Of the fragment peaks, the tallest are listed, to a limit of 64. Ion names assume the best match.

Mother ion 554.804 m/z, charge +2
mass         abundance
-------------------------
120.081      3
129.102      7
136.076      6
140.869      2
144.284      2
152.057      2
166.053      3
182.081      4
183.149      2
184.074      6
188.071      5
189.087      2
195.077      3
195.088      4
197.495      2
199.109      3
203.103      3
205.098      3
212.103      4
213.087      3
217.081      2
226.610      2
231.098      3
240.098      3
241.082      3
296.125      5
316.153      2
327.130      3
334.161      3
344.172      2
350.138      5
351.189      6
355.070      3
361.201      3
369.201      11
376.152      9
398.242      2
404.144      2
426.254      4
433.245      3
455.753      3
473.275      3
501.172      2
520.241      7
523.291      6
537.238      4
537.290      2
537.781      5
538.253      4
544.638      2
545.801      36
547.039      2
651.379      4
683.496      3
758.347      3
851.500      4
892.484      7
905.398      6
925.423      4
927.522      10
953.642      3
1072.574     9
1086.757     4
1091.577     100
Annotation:
* 182.081 = y(1) +Y
* 296.125 = y(2) +N
* 523.291 = y(4) +KV
* 651.379 = y(5) +K
* 851.500 = y(7) +SL
* 426.254 = y(7)++
* 927.522 = b(8)
* 240.098 = b(2)-H2O
* 241.082 = b(2)-NH3
* 327.130 = b(3)-H2O
* 398.242 = b(7)-H2O++
* 455.753 = b(8)-NH3++
* 545.801 = precursor-H2O++
* 136.076 = immonium Y
Plausible peptides:
- QESLKKVNY | 99%
PTMs: none
Matched intensity: 24%
Backbone bonds with an ion: 5 of 8
Neutral mass: 1107.593 Da

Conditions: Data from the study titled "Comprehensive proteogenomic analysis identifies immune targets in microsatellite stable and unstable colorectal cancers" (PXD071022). The sample was obtained from Homo sapiens. Experimental condition: material: primary tumor tissue (sigmoid colon); clinical group: colon adenocarcinoma; extract: HLA class I peptides (W6/32 immunoprecipitation). Sample preparation did not include digestion with a protease. Tandem mass spectra were obtained on Orbitrap Ascend.